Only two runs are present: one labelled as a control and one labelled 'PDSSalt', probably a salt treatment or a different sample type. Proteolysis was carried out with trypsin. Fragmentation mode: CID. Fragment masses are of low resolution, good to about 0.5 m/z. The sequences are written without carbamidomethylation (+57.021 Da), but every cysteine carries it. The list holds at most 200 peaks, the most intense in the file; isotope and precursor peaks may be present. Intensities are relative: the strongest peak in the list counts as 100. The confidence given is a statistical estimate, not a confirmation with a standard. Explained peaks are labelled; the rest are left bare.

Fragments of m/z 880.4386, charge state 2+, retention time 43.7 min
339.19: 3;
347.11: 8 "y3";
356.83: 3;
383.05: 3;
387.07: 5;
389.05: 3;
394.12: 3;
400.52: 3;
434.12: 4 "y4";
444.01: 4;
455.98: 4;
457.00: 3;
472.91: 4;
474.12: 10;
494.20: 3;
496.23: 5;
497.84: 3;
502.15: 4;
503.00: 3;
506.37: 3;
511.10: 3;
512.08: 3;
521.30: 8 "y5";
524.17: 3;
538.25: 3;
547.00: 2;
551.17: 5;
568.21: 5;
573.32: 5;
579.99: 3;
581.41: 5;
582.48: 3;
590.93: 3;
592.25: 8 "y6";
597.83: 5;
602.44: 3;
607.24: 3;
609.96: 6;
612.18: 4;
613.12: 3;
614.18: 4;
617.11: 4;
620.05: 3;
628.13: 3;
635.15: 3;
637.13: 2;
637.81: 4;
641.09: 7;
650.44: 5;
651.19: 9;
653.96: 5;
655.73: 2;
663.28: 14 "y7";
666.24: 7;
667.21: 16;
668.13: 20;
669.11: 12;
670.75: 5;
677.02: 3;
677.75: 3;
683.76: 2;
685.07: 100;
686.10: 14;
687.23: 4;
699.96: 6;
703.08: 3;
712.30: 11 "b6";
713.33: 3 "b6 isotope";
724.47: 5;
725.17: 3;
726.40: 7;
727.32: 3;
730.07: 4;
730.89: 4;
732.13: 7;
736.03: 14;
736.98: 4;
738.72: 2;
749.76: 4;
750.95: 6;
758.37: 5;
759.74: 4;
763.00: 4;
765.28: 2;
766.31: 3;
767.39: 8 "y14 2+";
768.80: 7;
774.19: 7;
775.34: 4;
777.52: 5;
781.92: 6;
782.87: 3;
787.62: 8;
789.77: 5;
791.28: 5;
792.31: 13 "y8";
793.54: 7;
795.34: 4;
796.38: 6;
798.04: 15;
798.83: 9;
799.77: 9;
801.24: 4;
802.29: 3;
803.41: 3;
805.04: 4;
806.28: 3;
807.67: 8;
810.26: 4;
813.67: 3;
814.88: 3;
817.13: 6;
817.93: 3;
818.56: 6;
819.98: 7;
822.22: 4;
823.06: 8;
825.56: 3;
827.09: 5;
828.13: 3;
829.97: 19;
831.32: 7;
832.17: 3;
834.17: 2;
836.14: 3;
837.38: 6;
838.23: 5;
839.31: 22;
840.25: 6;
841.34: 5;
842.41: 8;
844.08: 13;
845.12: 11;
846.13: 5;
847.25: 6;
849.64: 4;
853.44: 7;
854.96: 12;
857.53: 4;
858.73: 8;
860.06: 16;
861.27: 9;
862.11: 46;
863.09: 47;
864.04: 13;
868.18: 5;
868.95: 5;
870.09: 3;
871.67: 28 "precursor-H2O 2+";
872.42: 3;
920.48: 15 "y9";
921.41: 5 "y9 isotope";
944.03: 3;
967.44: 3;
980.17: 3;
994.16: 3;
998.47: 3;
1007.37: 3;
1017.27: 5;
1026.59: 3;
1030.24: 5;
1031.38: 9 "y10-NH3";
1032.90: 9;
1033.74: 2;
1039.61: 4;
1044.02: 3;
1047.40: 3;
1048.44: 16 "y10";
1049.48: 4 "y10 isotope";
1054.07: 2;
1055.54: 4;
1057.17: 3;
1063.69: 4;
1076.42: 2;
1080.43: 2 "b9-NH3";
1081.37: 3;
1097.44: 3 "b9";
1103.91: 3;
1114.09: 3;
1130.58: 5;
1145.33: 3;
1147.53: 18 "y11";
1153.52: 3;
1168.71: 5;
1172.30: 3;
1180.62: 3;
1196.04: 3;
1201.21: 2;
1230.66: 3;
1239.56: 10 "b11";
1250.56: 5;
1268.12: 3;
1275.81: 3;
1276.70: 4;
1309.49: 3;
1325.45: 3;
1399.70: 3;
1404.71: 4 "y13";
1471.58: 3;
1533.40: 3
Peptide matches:
1. LLEEQVQQEAASSAEK (99%)
Chemical formula: C73H122N20O30 | Calculated monoisotopic mass: 1758.8636 Da | Mass error: -0.5 ppm | Matched intensity: 15% | Bond coverage: 11 of 15 | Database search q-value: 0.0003 | Measured neutral mass: 1758.863 Da | Stretches of unproven order: E4-Q5, A14-K16